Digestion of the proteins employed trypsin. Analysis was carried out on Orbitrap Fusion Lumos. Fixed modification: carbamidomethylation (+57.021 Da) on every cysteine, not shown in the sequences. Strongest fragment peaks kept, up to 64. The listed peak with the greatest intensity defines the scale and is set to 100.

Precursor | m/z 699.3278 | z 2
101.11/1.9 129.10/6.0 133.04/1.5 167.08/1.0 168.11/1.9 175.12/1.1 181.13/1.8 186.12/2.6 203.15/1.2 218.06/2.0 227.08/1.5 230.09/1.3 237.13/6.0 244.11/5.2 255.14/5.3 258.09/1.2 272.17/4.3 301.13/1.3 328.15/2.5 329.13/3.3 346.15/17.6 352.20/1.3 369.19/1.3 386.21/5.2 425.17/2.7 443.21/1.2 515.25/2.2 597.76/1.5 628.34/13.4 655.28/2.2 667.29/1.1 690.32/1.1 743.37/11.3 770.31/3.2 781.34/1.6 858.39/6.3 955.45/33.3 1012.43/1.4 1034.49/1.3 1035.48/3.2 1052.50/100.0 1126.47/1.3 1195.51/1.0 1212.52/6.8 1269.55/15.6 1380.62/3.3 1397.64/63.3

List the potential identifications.
KGCPPDDIENPR
Confidence: confident

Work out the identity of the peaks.
1052.50 y9; 1397.64 precursor; 955.45 y8; 346.15 b3; 1269.55 y11; 628.34 y5; 743.37 y6; 1212.52 y10; 858.39 y7; 255.14 y2-NH3; 386.21 y3; 272.17 y2; 329.13 b3-NH3; 770.31 b7; 1035.48 y9-NH3; 425.17 int. PPDD; 186.12 b2; 328.15 b6(2+); 655.28 b6; 515.25 y4; 218.06 int. GC; 101.11 a1; 168.11 b2-H2O; 597.76 y10-H2O(2+); 133.04 immonium C(cam); 1012.43 b9; 369.19 y3-NH3; 1034.49 y9-H2O; 230.09 int. CP-CO; 443.21 b4; 258.09 int. CP; 667.29 int. PPDDIE; 175.12 y1; 690.32 precursor-H2O(2+); 1195.51 y10-NH3

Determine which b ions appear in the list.
b2, b3, b4, b6, b7 and b9.

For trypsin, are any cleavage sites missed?
1: after K1.

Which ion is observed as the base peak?
m/z 1052.50, ion y9, the last 9 residues (PPDDIENPR), charge 1+.

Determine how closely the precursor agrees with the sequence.
Theoretical m/z = 699.3275, thus error = +0.4 ppm.